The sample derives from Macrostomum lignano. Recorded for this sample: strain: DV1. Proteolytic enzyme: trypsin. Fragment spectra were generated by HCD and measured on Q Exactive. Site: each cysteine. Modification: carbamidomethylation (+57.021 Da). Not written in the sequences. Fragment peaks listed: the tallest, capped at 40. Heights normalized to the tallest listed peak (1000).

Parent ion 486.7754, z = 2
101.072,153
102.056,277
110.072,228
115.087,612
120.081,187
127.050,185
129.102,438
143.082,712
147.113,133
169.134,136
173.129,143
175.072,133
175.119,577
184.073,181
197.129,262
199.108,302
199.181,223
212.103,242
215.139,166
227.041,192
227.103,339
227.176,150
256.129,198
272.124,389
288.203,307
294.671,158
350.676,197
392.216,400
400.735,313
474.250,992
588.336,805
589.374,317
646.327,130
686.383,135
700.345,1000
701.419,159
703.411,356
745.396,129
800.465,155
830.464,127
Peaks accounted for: y6 at 588.336, b2 at 143.082, a2 at 115.087, y1-H2O at 129.102, y4 at 392.216, b3 at 272.124, immonium E at 102.056, y7 at 701.419, y6²⁺ at 294.671, y1 at 147.113, y8 at 830.464
Candidate sequences:
1. AAELPVTGSK | probable
Elemental formula: C42H73N11O15 | Theoretical neutral mass: 971.5288 Da | Precursor mass error: +7.7 ppm | Share of listed intensity explained: 34% | Bond coverage: 5 of 9 | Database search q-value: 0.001 | Stretches of unproven order: P5-V6, T7-S9